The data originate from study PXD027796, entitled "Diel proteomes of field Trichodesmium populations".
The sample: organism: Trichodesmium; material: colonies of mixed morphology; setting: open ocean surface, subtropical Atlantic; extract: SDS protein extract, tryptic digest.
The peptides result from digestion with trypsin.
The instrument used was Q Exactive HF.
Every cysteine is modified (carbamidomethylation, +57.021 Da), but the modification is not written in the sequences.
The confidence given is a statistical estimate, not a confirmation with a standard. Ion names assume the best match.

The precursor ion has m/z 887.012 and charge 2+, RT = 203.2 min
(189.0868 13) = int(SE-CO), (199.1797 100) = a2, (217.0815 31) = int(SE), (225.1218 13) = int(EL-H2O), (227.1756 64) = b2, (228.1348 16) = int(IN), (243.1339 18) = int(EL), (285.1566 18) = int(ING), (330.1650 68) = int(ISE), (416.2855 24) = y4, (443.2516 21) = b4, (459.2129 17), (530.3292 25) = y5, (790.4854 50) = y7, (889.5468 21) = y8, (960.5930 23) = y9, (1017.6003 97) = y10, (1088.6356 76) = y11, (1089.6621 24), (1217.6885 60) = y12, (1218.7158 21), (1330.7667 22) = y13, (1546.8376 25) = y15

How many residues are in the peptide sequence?
The peptide has 17 residues.

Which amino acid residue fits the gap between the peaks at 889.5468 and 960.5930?
Delta = 71.0462; match: alanine (A) (residue mass 71.0371).

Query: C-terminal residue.
Residue: lysine (K).

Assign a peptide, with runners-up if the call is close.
{"LISELEAGAVFINGLVK": 0.99}

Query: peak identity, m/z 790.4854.
That's y7 at m/z 790.4854, in other words the last 7 residues (FINGLVK), charge 1+.